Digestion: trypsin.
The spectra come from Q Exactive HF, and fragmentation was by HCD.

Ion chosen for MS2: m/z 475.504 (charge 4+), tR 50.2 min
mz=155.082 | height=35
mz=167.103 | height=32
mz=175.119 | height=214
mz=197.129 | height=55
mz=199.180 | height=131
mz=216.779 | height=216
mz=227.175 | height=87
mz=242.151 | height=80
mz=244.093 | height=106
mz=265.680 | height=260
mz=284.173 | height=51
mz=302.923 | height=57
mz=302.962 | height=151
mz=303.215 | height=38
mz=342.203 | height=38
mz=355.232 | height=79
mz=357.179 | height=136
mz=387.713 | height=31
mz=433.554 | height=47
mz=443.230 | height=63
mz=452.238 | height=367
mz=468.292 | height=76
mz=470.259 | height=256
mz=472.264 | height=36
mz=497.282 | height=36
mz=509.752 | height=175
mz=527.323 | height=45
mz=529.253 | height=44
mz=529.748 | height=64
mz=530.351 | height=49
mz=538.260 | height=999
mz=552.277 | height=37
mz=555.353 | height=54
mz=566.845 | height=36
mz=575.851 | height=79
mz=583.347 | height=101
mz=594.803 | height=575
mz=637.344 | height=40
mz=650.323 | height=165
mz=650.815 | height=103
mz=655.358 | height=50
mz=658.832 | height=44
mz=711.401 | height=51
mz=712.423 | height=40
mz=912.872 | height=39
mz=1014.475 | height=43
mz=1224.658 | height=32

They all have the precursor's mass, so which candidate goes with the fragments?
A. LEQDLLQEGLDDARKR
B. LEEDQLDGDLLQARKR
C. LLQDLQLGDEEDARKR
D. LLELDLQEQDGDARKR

C
Per candidate, the matched b and y ions number 4 for A, 4 for B, 15 for C and 5 for D.

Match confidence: firm
Identified fragments:
| m/z | ion |
|---|---|
| 175.119 | y1 |
| 199.180 | a2 |
| 227.175 | b2 |
| 242.151 | internal LQ |
| 244.093 | internal QD |
| 265.680 | y4^2 |
| 303.215 | y2 |
| 355.232 | b3 |
| 357.179 | internal LQD |
| 387.713 | y6^2 |
| 443.230 | y7-18^2 |
| 452.238 | y7^2 |
| 470.259 | b4 |
| 509.752 | y8^2 |
| 529.253 | y9-18^2 |
| 529.748 | y9-17^2 |
| 530.351 | y4 |
| 538.260 | y9^2 |
| 555.353 | a5 |
| 583.347 | b5 |
| 594.803 | y10^2 |
| 650.323 | y11-17^2 |
| 658.832 | y11^2 |
| 711.401 | b6 |